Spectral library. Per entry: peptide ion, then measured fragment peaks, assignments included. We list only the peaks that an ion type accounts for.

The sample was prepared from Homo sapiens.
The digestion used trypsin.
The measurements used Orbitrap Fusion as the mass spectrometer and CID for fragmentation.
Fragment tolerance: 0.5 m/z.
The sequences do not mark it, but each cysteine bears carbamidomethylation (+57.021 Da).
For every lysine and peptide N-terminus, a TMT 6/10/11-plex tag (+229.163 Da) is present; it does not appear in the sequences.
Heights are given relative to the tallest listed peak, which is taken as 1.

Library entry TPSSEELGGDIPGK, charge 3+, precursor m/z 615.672
1) 265.68|0.052 = y3++
2) 331.15|0.012 = b1
3) 376.25|0.029 = y1
4) 515.78|0.046 = b8++
5) 530.28|0.522 = y3
6) 531.28|0.096 = y3 iso1
7) 544.35|0.022 = b9++
8) 592.91|0.027 = b10-H2O++
9) 601.91|0.155 = b10++
10) 658.43|1.000 = b11++
11) 1202.47|0.080 = b10
12) 1203.45|0.024 = b10 iso1
13) 1315.57|0.036 = b11
14) 1316.55|0.017 = b11 iso1
Probability: 99%